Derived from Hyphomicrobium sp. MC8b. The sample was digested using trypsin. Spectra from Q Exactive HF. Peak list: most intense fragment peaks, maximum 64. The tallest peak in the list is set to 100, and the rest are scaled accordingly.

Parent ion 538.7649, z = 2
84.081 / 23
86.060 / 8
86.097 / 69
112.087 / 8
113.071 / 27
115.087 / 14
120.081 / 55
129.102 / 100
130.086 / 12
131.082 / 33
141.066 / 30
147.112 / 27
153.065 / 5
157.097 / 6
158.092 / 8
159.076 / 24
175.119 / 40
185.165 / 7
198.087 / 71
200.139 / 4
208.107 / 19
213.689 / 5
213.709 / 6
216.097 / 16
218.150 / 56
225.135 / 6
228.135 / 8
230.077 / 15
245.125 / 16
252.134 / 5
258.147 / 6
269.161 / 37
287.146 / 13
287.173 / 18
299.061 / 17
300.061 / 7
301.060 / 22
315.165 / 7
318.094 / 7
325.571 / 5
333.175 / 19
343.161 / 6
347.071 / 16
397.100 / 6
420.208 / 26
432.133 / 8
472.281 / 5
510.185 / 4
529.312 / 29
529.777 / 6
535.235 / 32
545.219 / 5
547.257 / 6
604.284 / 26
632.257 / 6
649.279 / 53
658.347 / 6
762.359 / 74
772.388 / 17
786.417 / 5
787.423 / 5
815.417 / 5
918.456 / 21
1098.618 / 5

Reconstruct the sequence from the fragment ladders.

Converting the precursor at m/z 538.7649 (2+) to neutral mass gives 1075.515 Da.

y-ion ladder, read starting at the C-terminus, from H2O plus a proton (19.018):
y1 147.112: +128.094 = K
y2 218.150: +71.038 = A
y3 333.175: +115.025 = D
y4 420.208: +87.033 = S
y5 535.235: +115.027 = D
y6 649.279: +114.044 = N
y7 762.359: +113.080 = L/I
y 918.456: +156.097 = perhaps R, or G + V (order unknown)
Mass difference, last y ion to MH+: 158.07 = perhaps A + S, or G + T (order unknown)

b series, N-terminal end first, starting from the mass of a proton (1.007):
b2 159.076: +158.069 = perhaps A + S, or G + T (order unknown)
b3 216.097: +57.021 = G
b4 315.165: +99.068 = V

These steps get as far as (158.069 Da)GVLNDSDAK, leaving the gaps open. L stands for leucine or isoleucine, which have the same mass.

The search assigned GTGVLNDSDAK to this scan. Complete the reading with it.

158.069: GT, 158.069 by calculation
Total: 1075.515 Da calculated, 1075.515 Da from the precursor.

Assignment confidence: 99%
Explained peaks: 147.112 = y1+, 218.150 = y2+, 333.175 = y3+, 420.208 = y4+, 535.235 = y5+, 649.279 = y6+, 762.359 = y7+, 918.456 = y9+, 159.076 = b2+, 216.097 = b3+, 315.165 = b4+, 129.102 = y1-H2O+, 130.086 = y1-NH3+, 200.139 = y2-H2O+, 632.257 = y6-NH3+, 141.066 = b2-H2O+, 198.087 = b3-H2O+, 131.082 = a2+, 287.173 = a4+, 157.097 = internal GV, 228.135 = internal LN, 230.077 = internal ND, 258.147 = internal TGV, 318.094 = internal DSD, 343.161 = internal LND, 432.133 = internal NDSD, 84.081 = imm K-NH3, 86.097 = imm L/I